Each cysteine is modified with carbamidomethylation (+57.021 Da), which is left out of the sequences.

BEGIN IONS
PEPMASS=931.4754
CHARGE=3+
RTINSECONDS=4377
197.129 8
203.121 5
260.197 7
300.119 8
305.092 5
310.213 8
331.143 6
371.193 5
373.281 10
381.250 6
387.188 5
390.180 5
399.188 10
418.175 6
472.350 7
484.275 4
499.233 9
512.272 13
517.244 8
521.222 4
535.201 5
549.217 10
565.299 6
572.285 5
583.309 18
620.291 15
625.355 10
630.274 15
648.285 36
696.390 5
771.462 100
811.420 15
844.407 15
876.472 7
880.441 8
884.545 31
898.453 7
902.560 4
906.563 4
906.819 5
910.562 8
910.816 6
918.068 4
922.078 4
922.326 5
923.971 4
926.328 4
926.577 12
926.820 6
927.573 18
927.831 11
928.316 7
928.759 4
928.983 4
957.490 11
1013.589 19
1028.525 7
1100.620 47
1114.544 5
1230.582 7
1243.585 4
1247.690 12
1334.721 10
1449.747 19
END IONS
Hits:
#1 VMSCGIPVIASDIDSFSELPSDVLLK	99%
Elemental formula: C123H202N28O41S2; Error: +0.7 ppm; Matched intensity: 70%; Backbone bonds with an ion: 17 of 25; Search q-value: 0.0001; From protein: Slr1063 protein (slr1063, P72899); Measured neutral mass: 2791.404 Da
Annotation: 197.129 int. PV | 203.121 a2 | 260.197 y2 | 300.119 int. PSD | 305.092 int. SCG | 310.213 int. IPV | 331.143 int. CGI | 373.281 y3 | 381.250 int. PVIA | 387.188 int. IASD | 399.188 int. PSDV | 418.175 int. SCGI | 472.350 y4 | 512.272 int. PSDVL | 535.201 b5 | 583.309 int. PVIASD | 620.291 a6 | 625.355 int. PSDVLL | 630.274 b6-H2O | 648.285 b6 | 771.462 y7 | 844.407 b8 | 884.545 y8 | 898.453 y25³⁺ | 957.490 b9 | 1013.589 y9 | 1028.525 b10 | 1100.620 y10 | 1230.582 b12 | 1247.690 y11 | 1334.721 y12 | 1449.747 y13

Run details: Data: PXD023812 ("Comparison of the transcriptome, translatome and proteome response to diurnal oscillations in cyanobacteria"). The origin of the sample is Synechocystis sp. PCC 6803 substr. GT-I. Sample conditions: strain: PCC 6803 substrain GT-I; material: cells; medium: BG-11; setting: turbidostat photobioreactor, artificial day-night light regime, 7% CO2. Protein cleavage by trypsin. MS instrument: Q Exactive HF | fragmentation: HCD.